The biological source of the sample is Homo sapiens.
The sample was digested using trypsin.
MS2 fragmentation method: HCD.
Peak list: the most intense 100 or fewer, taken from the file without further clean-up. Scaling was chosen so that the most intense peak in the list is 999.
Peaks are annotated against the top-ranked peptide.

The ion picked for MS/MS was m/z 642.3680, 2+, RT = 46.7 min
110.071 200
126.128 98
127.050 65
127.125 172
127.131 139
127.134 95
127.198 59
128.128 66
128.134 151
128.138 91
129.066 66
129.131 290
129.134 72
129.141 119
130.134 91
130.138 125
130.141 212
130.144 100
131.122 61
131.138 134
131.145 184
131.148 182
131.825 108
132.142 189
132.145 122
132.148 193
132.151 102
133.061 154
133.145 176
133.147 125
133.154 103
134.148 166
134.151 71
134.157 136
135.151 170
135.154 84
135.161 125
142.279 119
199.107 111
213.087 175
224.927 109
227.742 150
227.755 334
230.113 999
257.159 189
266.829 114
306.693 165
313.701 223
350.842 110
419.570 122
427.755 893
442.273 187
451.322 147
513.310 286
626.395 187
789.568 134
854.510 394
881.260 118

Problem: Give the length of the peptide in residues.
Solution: 9 amino acid residues.

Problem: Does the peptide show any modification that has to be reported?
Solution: Affirmative: a TMTpro tag on the N-terminus.

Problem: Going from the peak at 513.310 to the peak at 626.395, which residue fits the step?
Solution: The residue mass of leucine or isoleucine (L/I) is 113.084, which matches the gap of 113.085.

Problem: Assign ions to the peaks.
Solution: 230.113 is y2 | 442.273 is b1 | 513.310 is b2 | 626.395 is b3 | 854.510 is b5 | 427.755 is b5^2+ | 213.087 is y2-17 | 199.107 is internal-TP | 110.071 is H immonium | 126.128 is reporter ion | 127.125 is reporter ion | 127.131 is reporter ion | 127.134 is reporter ion | 128.128 is reporter ion | 128.134 is reporter ion | 128.138 is reporter ion | 129.131 is reporter ion | 129.134 is reporter ion | 129.141 is reporter ion | 130.134 is reporter ion | 130.138 is reporter ion | 130.141 is reporter ion | 130.144 is reporter ion | 131.138 is reporter ion | 131.145 is reporter ion | 131.148 is reporter ion | 132.142 is reporter ion | 132.145 is reporter ion | 132.148 is reporter ion | 132.151 is reporter ion | 133.145 is reporter ion | 133.147 is reporter ion | 133.154 is reporter ion | 134.148 is reporter ion | 134.151 is reporter ion | 134.157 is reporter ion | 135.151 is reporter ion | 135.154 is reporter ion | 135.161 is reporter ion

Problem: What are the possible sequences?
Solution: [+304.2071]-HALLDVTPN
Match probability: 99%

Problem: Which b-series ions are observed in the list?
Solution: b1, b2, b3 and b5.

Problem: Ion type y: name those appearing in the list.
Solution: y2.